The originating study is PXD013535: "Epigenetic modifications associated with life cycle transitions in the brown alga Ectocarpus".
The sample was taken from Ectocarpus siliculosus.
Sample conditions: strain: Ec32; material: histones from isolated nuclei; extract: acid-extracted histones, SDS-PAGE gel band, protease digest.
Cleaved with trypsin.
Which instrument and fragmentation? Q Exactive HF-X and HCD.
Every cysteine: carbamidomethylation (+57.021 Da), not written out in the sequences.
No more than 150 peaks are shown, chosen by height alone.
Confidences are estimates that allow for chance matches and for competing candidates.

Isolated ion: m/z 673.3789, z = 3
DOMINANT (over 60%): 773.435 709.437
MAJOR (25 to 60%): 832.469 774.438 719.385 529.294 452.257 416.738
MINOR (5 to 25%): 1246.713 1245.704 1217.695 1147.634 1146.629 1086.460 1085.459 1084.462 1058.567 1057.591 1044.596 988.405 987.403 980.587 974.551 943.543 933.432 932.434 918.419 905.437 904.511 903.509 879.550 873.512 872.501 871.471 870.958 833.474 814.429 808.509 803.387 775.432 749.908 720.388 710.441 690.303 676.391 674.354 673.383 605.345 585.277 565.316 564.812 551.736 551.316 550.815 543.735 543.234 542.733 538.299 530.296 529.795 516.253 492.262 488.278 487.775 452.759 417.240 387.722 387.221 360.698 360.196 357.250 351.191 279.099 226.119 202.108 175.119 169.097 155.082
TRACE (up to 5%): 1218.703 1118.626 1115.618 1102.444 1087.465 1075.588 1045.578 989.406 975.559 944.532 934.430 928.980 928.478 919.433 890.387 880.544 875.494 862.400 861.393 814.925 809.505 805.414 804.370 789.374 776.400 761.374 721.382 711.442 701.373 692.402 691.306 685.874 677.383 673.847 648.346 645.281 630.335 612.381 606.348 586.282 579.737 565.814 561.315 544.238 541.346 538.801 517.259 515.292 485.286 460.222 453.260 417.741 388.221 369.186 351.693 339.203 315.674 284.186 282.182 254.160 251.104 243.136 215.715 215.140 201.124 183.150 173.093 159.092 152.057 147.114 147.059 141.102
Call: RYAVASALAATAVPALVM[Oxidation]AR
Match probability: 0.99
Modified residues: oxidation on M18
Precursor error: +0.3 ppm
Share of listed intensity explained: 67%
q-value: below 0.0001
Source protein: Large ribosomal subunit protein uL4 C-terminal domain-containing protein (Esi_0454_0002, D7G1N6)
Interpreted peaks: 141.102 -> int. PA-CO, 155.082 -> int. AT-H2O, 169.097 -> int. PA, 173.093 -> int. AT, 175.119 -> y(1), 282.182 -> int. PAL, 315.674 -> b(6)-H2O^2, 339.203 -> int. AVPA, 351.191 -> b(7)-H2O^2, 351.693 -> b(7)-H2O^2 iso1, 360.196 -> b(7)^2, 360.698 -> b(7)^2 iso1, 387.221 -> y(7)^2, 387.722 -> y(7)^2 iso1, 388.221 -> y(7)^2 iso2, 416.738 -> b(8)^2, 417.240 -> b(8)^2 iso1, 417.741 -> b(8)^2 iso2, 452.257 -> b(9)^2, 452.759 -> b(9)^2 iso1, 453.260 -> b(9)^2 iso2, 487.775 -> b(10)^2, 488.278 -> b(10)^2 iso1, 492.262 -> y(4), 529.294 -> b(11)-H2O^2, 529.795 -> b(11)-H2O^2 iso1, 530.296 -> b(11)-H2O^2 iso2, 538.299 -> b(11)^2, 538.801 -> b(11)^2 iso1, 541.346 -> y(5)-CH4SO, 561.315 -> b(5), 564.812 -> b(12)-H2O^2, 565.316 -> b(12)-H2O^2 iso1, 565.814 -> b(12)-H2O^2 iso2, 605.345 -> y(5), 606.348 -> y(5) iso1, 612.381 -> y(6)-CH4SO, 630.335 -> b(6)-H2O, 648.346 -> b(6), 673.383 -> prec^3, 677.383 -> y(14)-NH3^2, 701.373 -> b(7)-H2O, 709.437 -> y(7)-CH4SO, 710.441 -> y(7)-CH4SO iso1, 711.442 -> y(7)-CH4SO iso2, 719.385 -> b(7), 720.388 -> b(7) iso1, 773.435 -> y(7), 774.438 -> y(7) iso1, 808.509 -> y(8)-CH4SO, 832.469 -> b(8), 833.474 -> b(8) iso1, 872.501 -> y(8), 903.509 -> b(9), 904.511 -> b(9) iso1, 943.543 -> y(9), 974.551 -> b(10), 975.559 -> b(10) iso1, 980.587 -> y(10)-CH4SO, 1044.596 -> y(10), 1058.567 -> b(11)-NH3, 1075.588 -> b(11), 1115.618 -> y(11), 1118.626 -> a(12), 1146.629 -> b(12), 1147.634 -> b(12) iso1, 1217.695 -> a(13), 1218.703 -> a(13) iso1, 1245.704 -> b(13), 1246.713 -> b(13) iso1